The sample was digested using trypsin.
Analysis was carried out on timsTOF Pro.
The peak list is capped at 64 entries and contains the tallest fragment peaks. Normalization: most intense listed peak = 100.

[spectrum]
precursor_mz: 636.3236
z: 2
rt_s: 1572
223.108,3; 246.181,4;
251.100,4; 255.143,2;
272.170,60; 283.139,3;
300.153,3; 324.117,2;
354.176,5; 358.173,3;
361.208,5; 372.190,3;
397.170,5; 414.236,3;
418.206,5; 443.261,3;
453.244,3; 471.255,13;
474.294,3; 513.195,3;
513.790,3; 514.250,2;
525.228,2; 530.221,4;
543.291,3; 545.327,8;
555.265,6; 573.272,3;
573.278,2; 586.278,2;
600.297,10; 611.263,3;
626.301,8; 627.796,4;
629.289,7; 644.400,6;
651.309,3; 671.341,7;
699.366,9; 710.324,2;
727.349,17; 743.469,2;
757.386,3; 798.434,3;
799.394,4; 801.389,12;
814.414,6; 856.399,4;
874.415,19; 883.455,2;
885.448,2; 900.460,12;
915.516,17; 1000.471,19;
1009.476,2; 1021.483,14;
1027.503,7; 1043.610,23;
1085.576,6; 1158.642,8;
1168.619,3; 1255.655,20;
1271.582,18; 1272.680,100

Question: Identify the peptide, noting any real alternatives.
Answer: ADGKVEVWDPR
Chance of being right: 99%

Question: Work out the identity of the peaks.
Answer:
255.14  y2-NH3
272.17  y2
354.18  b4-H2O
372.19  b4
414.24  internal GKVE
443.26  a5
453.24  b5-H2O
471.26  b5
543.29  y9²⁺
555.27  y4-H2O
573.28  y4
600.30  b6
699.37  b7
801.39  y6
885.45  b8
900.46  y7
1000.47  b9
1085.58  y9
Probably mixed in: NDKGDVVALDVK (2+), giving y2 246.18, b3 358.17, y3 361.21, y4 474.29, b5 530.22, y5 545.33, b6 629.29, y6 644.40, y7 743.47, b8 799.39, y9 915.52, b10 1027.50, y10 1043.61, y11 1158.64